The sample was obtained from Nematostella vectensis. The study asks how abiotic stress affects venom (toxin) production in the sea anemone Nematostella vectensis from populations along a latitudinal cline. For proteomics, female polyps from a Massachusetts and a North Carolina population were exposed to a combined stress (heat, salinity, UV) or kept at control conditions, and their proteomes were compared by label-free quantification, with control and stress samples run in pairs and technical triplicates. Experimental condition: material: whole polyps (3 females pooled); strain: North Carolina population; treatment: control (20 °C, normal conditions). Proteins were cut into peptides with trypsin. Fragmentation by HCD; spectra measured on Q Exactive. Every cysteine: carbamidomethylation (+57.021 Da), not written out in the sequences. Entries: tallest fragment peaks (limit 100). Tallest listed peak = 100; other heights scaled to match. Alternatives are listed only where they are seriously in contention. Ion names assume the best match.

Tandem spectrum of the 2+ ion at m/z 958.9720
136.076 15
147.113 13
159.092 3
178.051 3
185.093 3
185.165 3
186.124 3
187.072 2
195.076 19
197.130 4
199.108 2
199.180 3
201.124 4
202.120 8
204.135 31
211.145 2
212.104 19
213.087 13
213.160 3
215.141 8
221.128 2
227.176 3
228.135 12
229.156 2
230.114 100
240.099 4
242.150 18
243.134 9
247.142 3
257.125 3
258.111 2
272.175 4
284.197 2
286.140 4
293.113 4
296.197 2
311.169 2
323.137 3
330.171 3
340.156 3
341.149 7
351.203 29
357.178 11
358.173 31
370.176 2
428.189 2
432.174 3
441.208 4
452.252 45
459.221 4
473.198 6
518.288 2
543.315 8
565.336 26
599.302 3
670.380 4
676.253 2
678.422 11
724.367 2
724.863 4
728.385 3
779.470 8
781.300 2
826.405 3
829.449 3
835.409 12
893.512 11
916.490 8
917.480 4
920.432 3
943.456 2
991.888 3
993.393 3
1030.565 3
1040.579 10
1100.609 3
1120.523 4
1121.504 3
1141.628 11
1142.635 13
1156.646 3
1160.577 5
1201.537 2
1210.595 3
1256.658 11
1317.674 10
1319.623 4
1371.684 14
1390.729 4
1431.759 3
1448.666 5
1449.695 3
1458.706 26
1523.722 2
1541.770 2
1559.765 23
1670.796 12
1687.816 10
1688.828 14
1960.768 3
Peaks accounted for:
  147.113 y1+
  186.124 y2-H2O+
  197.130 internal TL-H2O
  199.180 internal LL-CO
  202.120 a2+
  204.135 y2+
  212.104 b2-H2O+
  213.087 b2-NH3+
  215.141 internal TL
  227.176 internal LL
  230.114 b2+
  257.125 internal QQ
  341.149 b3-NH3+
  351.203 y3+
  358.173 b3+
  432.174 internal QTSD
  441.208 b4-H2O+
  452.252 y4+
  459.221 b4+
  565.336 y5+
  678.422 y6+
  779.470 y7+
  835.409 y15-H2O++
  893.512 y8+
  1040.579 y9+
  1141.628 y10+
  1142.635 y10+ iso1
  1256.658 y11+
  1371.684 y12+
  1448.666 b13-NH3+
  1458.706 y13+
  1559.765 y14+
  1670.796 y15-NH3+
  1687.816 y15+
  1688.828 y15+ iso1
Possible peptides:
- TQQTSDDTFNTLLTFGK | 0.99
Modified residues: none; Chemical formula: C83H129N21O31; Precursor error: +6.8 ppm; Share of listed intensity explained: 66%